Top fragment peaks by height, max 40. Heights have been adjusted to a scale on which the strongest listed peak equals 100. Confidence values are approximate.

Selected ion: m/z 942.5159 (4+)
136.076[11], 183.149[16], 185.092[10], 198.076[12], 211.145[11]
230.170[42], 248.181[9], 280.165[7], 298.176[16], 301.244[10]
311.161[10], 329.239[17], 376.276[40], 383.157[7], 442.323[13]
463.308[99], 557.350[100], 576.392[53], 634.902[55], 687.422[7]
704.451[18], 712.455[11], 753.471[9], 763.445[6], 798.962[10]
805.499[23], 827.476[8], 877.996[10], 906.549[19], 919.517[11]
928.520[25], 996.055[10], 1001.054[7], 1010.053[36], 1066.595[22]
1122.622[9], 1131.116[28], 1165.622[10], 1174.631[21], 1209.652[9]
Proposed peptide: [+229.1629]-VIDPVTGK[+229.1629]PC[+57.0215]AGTTYLESPLSSETTQLSK[+229.1629] - confident
Modified residues: a TMT 6/10/11-plex tag on the N-terminus, a TMT 6/10/11-plex tag on K8, carbamidomethylation on C10 and a TMT 6/10/11-plex tag on K29 | Molecular formula: C157[13C]12H279N36[15N]3O54S | Monoisotopic mass: 3766.0319 Da | Precursor error: +0.7 ppm | Taxon: Homo sapiens | Measured neutral mass: 3766.034 Da
Labelled peaks: imm Y = 136.076; PL-CO internal = 183.149; SP internal = 185.092; PL internal = 211.145; intact tag = 230.170; PVT-H2O internal = 280.165; PVT internal = 298.176; a1 = 301.244; b1 = 329.239; y1 = 376.276; b2 = 442.323; y2 = 463.308; b3 = 557.350; y3 = 576.392; b8^2 = 634.902; y4-NH3 = 687.422; y4 = 704.451; PVTGK[+229.1629] internal = 712.455; b5 = 753.471; b10^2 = 763.445; b11^2 = 798.962; y5 = 805.499; b12^2 = 827.476; b13^2 = 877.996; y6 = 906.549; b14-H2O^2 = 919.517; b14^2 = 928.520; b15-H2O^2 = 1001.054; b15^2 = 1010.053; b16^2 = 1066.595; y8 = 1122.622; b17^2 = 1131.116; b18-H2O^2 = 1165.622; b18^2 = 1174.631; y9 = 1209.652

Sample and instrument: The origin of the sample is Homo sapiens. Experimental condition: material: lung tissue; clinical group: never-smoker lung adenocarcinoma without EGFR or ALK alteration; extract: tryptic peptides, high-pH reversed-phase fraction, global proteome; fraction: 5. The protease here was trypsin. Mass spectrometer: Q Exactive. Fragmentation method: HCD.